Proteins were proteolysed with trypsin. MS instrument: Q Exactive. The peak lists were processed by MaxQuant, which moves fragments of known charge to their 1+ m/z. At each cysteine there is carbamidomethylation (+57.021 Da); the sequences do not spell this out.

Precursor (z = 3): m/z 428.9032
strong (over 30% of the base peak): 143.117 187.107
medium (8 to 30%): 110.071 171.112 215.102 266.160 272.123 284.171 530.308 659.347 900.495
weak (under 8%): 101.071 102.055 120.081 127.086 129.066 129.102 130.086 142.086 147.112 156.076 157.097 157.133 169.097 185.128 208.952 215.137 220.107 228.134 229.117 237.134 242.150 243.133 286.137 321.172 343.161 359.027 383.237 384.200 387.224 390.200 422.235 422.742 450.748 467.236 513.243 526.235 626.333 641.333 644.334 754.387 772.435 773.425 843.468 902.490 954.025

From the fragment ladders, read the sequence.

The precursor's neutral mass is 1283.688 Da, given m/z 428.9032 and charge 3+.

Series: y; read from: C-terminus; start: water plus a proton (19.018):
y1 147.112: +128.094 = K
y2 284.171: +137.059 = H
y3 383.237: +99.066 = V
y4 530.308: +147.071 = F
y5 659.347: +129.039 = E
y6 772.435: +113.088 = L/I
y7 843.468: +71.033 = A
y8 900.495: +57.027 = G
Gap between the last y ion and the whole peptide (MH+): 384.20 = a gap, not read here

b series, N-terminal end first, starting from the mass of a proton (1.007):
b2 171.112: +170.105 = tentatively A + V, or G + L/I, order unknown
b3 286.137: +115.025 = D

Across the two ladders, b 286.137 to the complement of y 900.495: 99.07 = V

Together the steps give <gap 170.105>DVGALEFVHK, with each open stretch written as its mass. L = Leu or Ile.

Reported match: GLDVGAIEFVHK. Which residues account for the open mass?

Gap 170.105 -> GL (170.106)
Calculated mass 1283.687 Da; observed 1283.688 Da.

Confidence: 99%
Assigned peaks: 101.07: int(GA-CO), 102.06: imm E, 110.07: imm H, 120.08: imm F, 129.07: int(GA), 129.10: y(1)-H2O, 130.09: y(1)-NH3, 143.12: a(2), 147.11: y(1), 157.10: int(VG), 157.13: int(AI-CO), 171.11: b(2), 185.13: int(AI), 187.11: int(DV-CO), 215.10: int(DV), 215.14: int(IE-CO), 228.13: int(VGA), 229.12: int(LD), 237.13: int(VH), 242.15: int(GAI), 243.13: int(IE), 266.16: y(2)-H2O, 272.12: int(DVG), 284.17: y(2), 286.14: b(3), 321.17: y(5)-H2O^2, 343.16: int(DVGA), 383.24: y(3), 384.20: int(FVH), 390.20: int(IEF), 422.24: y(7)^2, 450.75: y(8)^2, 513.24: int(EFVH), 530.31: y(4), 641.33: y(5)-H2O, 659.35: y(5), 772.44: y(6), 843.47: y(7), 900.50: y(8)